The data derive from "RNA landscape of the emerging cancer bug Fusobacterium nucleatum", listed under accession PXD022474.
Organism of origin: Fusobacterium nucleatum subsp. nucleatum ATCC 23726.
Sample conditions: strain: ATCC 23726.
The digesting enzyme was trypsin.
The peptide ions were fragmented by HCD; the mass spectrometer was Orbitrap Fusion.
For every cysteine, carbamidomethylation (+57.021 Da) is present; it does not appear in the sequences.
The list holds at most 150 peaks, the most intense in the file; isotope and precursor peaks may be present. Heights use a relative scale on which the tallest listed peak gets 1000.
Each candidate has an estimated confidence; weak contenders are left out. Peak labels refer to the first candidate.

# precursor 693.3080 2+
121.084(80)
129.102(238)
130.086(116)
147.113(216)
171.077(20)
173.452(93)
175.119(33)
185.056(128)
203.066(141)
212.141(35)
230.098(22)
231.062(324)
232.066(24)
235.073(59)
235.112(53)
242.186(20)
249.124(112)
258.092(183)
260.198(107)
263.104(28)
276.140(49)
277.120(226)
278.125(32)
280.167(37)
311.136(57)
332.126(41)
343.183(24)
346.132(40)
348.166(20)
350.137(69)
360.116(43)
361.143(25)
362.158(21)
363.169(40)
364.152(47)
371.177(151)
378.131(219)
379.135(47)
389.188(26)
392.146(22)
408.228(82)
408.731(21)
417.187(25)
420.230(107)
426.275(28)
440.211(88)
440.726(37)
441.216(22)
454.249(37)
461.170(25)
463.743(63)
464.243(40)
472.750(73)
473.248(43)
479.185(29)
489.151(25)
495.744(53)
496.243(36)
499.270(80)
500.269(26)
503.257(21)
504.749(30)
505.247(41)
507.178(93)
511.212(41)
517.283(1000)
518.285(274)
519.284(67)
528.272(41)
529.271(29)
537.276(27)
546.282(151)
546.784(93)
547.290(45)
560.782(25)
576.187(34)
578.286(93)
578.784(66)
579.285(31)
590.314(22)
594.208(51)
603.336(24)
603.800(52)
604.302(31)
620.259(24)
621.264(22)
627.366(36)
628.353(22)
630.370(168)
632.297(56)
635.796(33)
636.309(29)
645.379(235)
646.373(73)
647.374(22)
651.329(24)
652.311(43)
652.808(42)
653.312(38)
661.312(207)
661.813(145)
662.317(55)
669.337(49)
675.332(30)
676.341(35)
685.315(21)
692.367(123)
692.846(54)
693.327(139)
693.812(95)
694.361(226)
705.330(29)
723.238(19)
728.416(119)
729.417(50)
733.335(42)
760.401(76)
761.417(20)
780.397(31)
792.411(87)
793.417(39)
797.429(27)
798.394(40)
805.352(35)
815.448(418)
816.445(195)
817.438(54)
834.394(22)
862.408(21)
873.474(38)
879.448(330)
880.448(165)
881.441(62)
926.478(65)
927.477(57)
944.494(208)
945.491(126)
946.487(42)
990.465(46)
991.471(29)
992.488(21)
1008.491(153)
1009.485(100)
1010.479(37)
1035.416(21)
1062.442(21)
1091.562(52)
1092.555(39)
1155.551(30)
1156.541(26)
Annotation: 147.113 (y(1)); 260.198 (y(2)); 420.230 (y(3)); 517.283 (y(4)); 645.379 (y(5)); 792.411 (y(6)); 879.448 (y(7)); 1008.491 (y(8)); 504.749 (y(8)++); 1155.551 (y(9)); 578.286 (y(9)++); 635.796 (y(10)++); 231.062 (b(2)); 378.131 (b(3)); 507.178 (b(4)); 594.208 (b(5)); 620.259 (b(10)++); 129.102 (y(1)-H2O); 130.086 (y(1)-NH3); 242.186 (y(2)-H2O); 499.270 (y(4)-H2O); 628.353 (y(5)-NH3); 728.416 (y(6)-CH4SO); 815.448 (y(7)-CH4SO); 944.494 (y(8)-CH4SO); 472.750 (y(8)-CH4SO++); 495.744 (y(8)-H2O++); 1091.562 (y(9)-CH4SO); 546.282 (y(9)-CH4SO++); 603.800 (y(10)-CH4SO++); 723.238 (b(6)-H2O); 203.066 (a(2)); 350.137 (a(3)); 661.312 (precursor-CH4SO++); 230.098 (int. PC-CO); 249.124 (int. FE-CO); 258.092 (int. PC); 263.104 (int. DF); 276.140 (int. M[+15.9949]K); 277.120 (int. FE); 363.169 (int. SM[+15.9949]K); 364.152 (int. FES); 371.177 (int. PCI); 392.146 (int. DFE); 232.066 (b(2) M+1); 278.125 (int. FE M+1); 379.135 (b(3) M+1); 473.248 (y(8)-CH4SO++ M+1); 496.243 (y(8)-H2O++ M+1); 500.269 (y(4)-H2O M+1); 518.285 (y(4) M+1); 519.284 (y(4) M+2); 546.784 (y(9)-CH4SO++ M+1); 547.290 (y(9)-CH4SO++ M+2); 578.784 (y(9)++ M+1); 579.285 (y(9)++ M+2); 604.302 (y(10)-CH4SO++ M+1); 661.813 (precursor-CH4SO++ M+1); 662.317 (precursor-CH4SO++ M+2); 729.417 (y(6)-CH4SO M+1); 793.417 (y(6) M+1); 816.445 (y(7)-CH4SO M+1); 880.448 (y(7) M+1); 945.491 (y(8)-CH4SO M+1); 946.487 (y(8)-CH4SO M+2)
Possible sequences:
1. DDFESM[+15.9949]KPCIK (very strong)
Modified residues: oxidation on M6
Formula: C58H92N14O21S2
Mass error: +0.8 ppm
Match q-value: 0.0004
From protein: Carbamoyl phosphate synthase small chain (carA, Q8RG87)
Residues: 67-77
Observed mass: 1384.601 Da
Residues the ladder does not order: none